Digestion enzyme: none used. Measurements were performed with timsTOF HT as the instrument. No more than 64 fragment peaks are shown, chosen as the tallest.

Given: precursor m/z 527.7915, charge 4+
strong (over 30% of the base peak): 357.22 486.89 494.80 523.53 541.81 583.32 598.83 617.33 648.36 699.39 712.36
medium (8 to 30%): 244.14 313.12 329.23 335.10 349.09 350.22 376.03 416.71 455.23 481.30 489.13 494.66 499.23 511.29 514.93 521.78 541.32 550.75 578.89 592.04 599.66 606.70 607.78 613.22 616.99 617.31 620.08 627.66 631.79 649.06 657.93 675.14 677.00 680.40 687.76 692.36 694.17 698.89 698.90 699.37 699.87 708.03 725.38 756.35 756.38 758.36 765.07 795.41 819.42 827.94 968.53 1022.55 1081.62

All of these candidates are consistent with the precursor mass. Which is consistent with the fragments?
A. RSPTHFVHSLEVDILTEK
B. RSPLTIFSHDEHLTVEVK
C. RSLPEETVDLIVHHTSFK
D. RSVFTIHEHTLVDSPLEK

The answer is C. Match counts for b and y ions: 1 for A, 2 for B, 11 for C and 1 for D.

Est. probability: 90%
Matched peaks:
- 244.14: b2
- 329.23: a3
- 350.22: int IVH
- 357.22: b3
- 523.53: precursor-NH3^4
- 583.32: b5
- 598.83: y10^2
- 648.36: y11^2
- 698.89: y12^2
- 699.39: y12^2+i
- 712.36: b6
- 756.38: y6
- 795.41: b7-H2O
- 819.42: y14-NH3^2
- 827.94: y14^2
- 968.53: y8
- 1081.62: y9